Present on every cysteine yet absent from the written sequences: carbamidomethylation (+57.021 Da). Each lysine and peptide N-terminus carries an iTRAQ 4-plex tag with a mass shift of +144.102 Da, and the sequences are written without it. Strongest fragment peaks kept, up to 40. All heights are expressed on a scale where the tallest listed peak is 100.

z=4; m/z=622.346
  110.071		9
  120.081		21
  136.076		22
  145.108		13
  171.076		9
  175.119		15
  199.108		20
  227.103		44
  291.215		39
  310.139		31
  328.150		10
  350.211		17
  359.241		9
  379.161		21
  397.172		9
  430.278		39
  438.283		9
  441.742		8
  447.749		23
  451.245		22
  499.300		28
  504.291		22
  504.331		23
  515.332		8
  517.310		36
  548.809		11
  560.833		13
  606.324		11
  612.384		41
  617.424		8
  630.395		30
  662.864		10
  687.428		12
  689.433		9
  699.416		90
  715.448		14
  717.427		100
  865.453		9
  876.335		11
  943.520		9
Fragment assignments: 175.119 [y1], 441.742 [y7 2+], 548.809 [y9 2+], 606.324 [y10 2+], 662.864 [y11 2+], 504.331 [b3], 865.453 [y7-NH3], 120.081 [imm(F)], 145.108 [whole tag]
Rank 1: VLFICTANVIDTIPEPLRDR [high, 90%]
Mods: only the fixed ones; Bond coverage: 6 of 19; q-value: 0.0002; Source protein: Lon protease homolog, mitochondrial (Lonp1, Q8CGK3); Neutral mass: 2485.355 Da

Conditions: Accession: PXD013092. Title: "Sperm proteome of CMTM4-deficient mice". The specimen is from Mus musculus. Recorded for this sample: material: sperm; itraq mix: Cmtm4 knockout and wild type. The proteins were cleaved with trypsin. Mass spectrometer: Q Exactive.